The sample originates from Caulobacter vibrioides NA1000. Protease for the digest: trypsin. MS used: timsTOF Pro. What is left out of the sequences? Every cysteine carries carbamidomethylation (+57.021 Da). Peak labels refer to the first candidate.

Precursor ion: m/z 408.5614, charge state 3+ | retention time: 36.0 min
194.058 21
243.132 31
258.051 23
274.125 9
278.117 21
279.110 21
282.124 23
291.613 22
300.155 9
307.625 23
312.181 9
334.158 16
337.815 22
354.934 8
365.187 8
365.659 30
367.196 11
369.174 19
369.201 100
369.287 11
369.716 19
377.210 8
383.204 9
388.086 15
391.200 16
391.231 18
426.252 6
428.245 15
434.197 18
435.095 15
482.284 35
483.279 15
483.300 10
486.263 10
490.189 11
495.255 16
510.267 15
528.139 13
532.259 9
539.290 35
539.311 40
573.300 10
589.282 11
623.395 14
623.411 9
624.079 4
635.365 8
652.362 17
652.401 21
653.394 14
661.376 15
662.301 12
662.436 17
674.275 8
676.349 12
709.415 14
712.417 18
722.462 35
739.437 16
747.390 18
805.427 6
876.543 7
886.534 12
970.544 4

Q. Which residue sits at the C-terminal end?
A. It is arginine (R).

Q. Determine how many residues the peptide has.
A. A total of 11 residues.

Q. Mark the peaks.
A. 312.181 y2 +HR, 369.201 y3 +G, 482.284 y4 +L, 539.311 y5 +G, 652.401 y6 +L, 739.437 y7 +S, 243.132 b2 +EL, 635.365 y6-NH3

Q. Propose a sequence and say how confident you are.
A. ELLESLGLGHR, probability 99%

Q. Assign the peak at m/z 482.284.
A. The ion observed at m/z 482.284 is y4. It represents the last 4 residues (LGHR), charge 1+.

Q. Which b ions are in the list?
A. b2.

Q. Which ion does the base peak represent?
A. You are looking at y3 at m/z 369.201, which corresponds to the last 3 residues (GHR), charge 1+.